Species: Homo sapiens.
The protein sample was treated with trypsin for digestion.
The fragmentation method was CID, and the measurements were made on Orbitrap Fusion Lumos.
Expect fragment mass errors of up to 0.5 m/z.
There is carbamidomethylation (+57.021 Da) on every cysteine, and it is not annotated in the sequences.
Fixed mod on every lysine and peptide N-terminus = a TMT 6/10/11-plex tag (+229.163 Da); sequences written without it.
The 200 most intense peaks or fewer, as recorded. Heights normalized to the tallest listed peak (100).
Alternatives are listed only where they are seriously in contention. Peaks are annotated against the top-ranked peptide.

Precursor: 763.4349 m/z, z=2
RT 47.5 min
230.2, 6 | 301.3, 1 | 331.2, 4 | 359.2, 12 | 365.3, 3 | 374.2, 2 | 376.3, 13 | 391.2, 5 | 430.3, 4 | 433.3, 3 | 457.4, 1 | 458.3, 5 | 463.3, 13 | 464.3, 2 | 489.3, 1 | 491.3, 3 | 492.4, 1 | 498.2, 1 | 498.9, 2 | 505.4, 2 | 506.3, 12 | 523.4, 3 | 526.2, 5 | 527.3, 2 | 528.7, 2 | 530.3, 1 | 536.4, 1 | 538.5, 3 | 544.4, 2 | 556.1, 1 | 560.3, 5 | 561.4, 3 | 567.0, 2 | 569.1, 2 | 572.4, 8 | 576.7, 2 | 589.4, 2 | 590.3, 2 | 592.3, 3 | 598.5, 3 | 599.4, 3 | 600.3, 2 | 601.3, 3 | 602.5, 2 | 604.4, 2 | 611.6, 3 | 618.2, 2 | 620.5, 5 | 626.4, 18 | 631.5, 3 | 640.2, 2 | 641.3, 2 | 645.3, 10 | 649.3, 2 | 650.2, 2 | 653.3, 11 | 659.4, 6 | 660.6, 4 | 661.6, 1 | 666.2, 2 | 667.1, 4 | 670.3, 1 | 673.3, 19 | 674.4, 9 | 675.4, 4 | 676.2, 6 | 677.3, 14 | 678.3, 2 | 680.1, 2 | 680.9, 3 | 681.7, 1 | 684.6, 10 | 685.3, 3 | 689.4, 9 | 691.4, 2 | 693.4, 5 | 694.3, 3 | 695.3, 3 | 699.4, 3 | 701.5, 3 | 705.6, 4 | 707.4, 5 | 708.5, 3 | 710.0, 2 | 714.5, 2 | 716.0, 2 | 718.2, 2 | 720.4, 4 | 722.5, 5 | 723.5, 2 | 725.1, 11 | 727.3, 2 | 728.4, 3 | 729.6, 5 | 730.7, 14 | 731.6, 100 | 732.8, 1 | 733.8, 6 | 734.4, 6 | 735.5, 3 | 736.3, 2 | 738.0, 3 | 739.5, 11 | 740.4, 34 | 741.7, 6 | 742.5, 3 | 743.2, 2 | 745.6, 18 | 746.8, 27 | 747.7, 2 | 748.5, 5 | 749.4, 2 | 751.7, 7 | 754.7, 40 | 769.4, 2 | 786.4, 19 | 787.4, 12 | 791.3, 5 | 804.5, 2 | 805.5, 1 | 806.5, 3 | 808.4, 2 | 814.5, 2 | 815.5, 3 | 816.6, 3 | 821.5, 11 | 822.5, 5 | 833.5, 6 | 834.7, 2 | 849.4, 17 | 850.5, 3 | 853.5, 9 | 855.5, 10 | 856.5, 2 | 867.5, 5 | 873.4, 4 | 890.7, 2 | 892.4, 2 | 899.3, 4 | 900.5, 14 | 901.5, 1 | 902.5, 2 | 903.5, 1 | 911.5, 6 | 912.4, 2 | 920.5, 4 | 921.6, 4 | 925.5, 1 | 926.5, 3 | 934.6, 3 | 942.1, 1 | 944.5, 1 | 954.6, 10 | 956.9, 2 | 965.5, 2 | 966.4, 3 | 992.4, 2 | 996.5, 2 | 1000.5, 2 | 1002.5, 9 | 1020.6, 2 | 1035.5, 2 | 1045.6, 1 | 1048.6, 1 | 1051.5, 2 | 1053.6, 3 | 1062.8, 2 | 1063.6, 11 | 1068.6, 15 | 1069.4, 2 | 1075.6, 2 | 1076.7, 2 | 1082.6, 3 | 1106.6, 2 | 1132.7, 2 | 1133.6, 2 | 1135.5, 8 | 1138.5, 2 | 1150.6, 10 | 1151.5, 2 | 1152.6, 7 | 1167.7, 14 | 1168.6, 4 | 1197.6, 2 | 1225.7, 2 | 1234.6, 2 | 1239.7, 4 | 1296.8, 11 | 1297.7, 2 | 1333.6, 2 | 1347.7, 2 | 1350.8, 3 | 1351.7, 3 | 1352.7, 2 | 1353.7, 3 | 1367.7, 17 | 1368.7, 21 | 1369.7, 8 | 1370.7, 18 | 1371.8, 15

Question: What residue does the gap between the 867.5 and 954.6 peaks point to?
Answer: The two peaks differ by 87.1; this matches serine (S), residue mass 87.0.

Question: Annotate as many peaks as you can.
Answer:
* 376.3 = y1
* 463.3 = y2
* 626.4 = y3
* 739.5 = y4
* 867.5 = y5
* 954.6 = y6
* 1068.6 = y7
* 1167.7 = y8
* 359.2 = b1
* 458.3 = b2
* 572.4 = b3
* 659.4 = b4
* 787.4 = b5
* 900.5 = b6
* 1063.6 = b7
* 1150.6 = b8
* 722.5 = y4-NH3
* 849.4 = y5-H2O
* 641.3 = b4-H2O
* 769.4 = b5-H2O
* 1133.6 = b8-NH3
* 331.2 = a1
* 430.3 = a2
* 754.7 = precursor-H2O^2
* 464.3 = y2 iso1
* 723.5 = y4-NH3 iso1
* 901.5 = b6 iso1
* 1069.4 = y7 iso1
* 1151.5 = b8 iso1
* 1168.6 = y8 iso1

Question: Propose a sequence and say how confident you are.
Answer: EVNSQLYSK
Match confidence: 99%

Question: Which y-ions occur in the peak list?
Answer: y1, y2, y3, y4, y5, y6, y7 and y8.

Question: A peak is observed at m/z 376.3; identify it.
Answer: For m/z 376.3, the assignment is y1: the last residue (K), charge 1+.